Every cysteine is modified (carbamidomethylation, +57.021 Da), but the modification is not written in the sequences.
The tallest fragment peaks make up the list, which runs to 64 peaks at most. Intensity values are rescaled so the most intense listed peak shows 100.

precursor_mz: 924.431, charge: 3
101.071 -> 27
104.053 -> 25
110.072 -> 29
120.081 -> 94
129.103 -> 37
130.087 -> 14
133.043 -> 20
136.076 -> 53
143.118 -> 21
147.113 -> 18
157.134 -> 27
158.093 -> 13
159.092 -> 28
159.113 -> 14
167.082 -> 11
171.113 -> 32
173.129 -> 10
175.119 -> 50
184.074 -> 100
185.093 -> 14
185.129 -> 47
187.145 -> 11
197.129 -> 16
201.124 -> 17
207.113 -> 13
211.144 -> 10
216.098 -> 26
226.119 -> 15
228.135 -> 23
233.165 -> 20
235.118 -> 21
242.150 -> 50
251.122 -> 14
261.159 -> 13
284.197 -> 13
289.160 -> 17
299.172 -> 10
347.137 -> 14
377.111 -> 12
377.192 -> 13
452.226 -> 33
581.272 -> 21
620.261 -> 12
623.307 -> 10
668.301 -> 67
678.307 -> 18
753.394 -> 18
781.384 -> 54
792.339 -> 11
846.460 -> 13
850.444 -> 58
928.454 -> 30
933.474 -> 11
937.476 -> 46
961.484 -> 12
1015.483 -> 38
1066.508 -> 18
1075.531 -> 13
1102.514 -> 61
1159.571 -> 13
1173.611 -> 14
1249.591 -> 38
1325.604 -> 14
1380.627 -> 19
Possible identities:
- LAVPHAAWDNTSQMFSSFLSEYNR: almost certain
Share of listed intensity explained: 63% | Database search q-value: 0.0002 | Measured neutral mass: 2770.271 Da
What each peak is: 101.071 is imm. Q, 104.053 is imm. M, 110.072 is imm. H, 120.081 is imm. F, 136.076 is imm. Y, 143.118 is AV-CO internal, 157.134 is a2, 158.093 is y1-NH3, 159.092 is imm. W, 171.113 is AV internal, 173.129 is LS-CO internal, 175.119 is y1, 185.129 is b2, 197.129 is VP internal, 201.124 is LS internal, 216.098 is NT internal, 233.165 is FL-CO internal, 235.118 is PH internal, 261.159 is FL internal, 284.197 is b3, 289.160 is y2, 347.137 is SQM internal, 377.192 is PHAA internal, 452.226 is y3, 581.272 is y4, 623.307 is b12-H2O^2, 668.301 is y5, 781.384 is y6, 846.460 is b8, 928.454 is y7, 961.484 is b9, 1015.483 is y8, 1075.531 is b10, 1102.514 is y9, 1249.591 is y10, 1380.627 is y11

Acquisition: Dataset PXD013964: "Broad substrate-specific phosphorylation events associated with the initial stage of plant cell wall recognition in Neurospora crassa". Sampled organism(s): Neurospora crassa. Recorded for this sample: strain: FGSC 2489; genotype: wild type; medium: Vogel's salts, pre-grown on 2% sucrose; treatment: D-galacturonic acid + L-rhamnose; dose: 1 mM each; time: 2 minute. The digestion used trypsin. Tandem mass spectra were obtained on Q Exactive.